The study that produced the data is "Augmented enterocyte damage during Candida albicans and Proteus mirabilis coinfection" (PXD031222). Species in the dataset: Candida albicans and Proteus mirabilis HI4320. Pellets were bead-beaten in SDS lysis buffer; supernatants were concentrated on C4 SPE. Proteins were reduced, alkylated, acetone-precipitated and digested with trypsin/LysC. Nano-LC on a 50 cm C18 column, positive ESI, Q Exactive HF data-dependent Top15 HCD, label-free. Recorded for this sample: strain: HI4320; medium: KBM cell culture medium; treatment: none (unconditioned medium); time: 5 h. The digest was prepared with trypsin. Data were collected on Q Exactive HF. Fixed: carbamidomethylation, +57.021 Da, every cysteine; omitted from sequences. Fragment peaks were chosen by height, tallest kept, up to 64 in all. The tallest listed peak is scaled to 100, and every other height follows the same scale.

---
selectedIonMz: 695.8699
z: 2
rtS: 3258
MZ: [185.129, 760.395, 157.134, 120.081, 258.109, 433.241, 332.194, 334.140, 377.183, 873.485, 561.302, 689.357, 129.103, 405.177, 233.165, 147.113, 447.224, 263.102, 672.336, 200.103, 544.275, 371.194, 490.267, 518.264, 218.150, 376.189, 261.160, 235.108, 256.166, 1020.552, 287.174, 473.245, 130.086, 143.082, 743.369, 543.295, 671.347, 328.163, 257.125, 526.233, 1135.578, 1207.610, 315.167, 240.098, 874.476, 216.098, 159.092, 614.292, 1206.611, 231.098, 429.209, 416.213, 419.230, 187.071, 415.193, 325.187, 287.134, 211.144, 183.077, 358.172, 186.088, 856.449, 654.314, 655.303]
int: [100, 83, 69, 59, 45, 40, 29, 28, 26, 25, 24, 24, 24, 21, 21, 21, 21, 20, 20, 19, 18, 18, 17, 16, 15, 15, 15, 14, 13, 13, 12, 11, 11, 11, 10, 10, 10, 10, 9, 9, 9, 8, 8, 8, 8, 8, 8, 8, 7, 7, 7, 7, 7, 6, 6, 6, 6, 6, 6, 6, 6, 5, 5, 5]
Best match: IAADFIAQQTNAK, 0.99
Formula: C61H99N17O20
Monoisotopic mass: 1389.7252 Da
Bond coverage: 11 of 12
Measured neutral mass: 1389.725 Da
Marked peaks:
  147.11 y_1
  218.15 y_2
  332.19 y_3
  433.24 y_4
  561.30 y_5
  689.36 y_6
  760.40 y_7
  873.49 y_8
  1020.55 y_9
  1135.58 y_10
  1206.61 y_11
  185.13 b_2
  256.17 b_3
  371.19 b_4
  518.26 b_5
  129.10 y_1-H2O
  130.09 y_1-NH3
  315.17 y_3-NH3
  416.21 y_4-NH3
  543.30 y_5-H2O
  544.28 y_5-NH3
  671.35 y_6-H2O
  672.34 y_6-NH3
  743.37 y_7-NH3
  856.45 y_8-NH3
  157.13 a_2
  490.27 a_5
  143.08 int AA
  186.09 int NA
  187.07 int AD
  200.10 int AQ
  216.10 int TN
  233.17 int FI-CO
  235.11 int DF-CO
  257.13 int QQ
  258.11 int AAD
  261.16 int FI
  263.10 int DF
  287.13 int TNA
  328.16 int AQQ
  334.14 int ADF
  358.17 int QQT
  376.19 int DFI
  405.18 int AADF
  415.19 int QTNA
  429.21 int AQQT
  447.22 int ADFI
  120.08 Imm-F
  1207.61 y_11 13C